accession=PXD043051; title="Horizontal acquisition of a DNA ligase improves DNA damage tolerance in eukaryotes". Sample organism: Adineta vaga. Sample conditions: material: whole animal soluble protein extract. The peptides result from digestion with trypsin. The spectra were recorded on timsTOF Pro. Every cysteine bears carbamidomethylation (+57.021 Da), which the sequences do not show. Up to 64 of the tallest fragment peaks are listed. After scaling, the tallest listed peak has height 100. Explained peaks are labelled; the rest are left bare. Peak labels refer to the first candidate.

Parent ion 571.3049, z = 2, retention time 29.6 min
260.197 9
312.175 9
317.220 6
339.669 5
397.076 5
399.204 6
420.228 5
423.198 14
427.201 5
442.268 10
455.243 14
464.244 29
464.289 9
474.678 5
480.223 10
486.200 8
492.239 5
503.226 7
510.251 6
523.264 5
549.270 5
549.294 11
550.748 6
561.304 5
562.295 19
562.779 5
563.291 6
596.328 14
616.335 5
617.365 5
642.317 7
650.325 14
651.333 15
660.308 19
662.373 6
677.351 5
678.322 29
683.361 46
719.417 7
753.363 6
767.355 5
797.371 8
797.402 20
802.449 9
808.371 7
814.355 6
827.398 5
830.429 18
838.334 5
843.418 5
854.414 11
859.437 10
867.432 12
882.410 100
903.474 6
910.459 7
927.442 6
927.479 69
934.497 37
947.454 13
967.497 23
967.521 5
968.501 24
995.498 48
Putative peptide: unidentified
Measured neutral mass: 1140.595 Da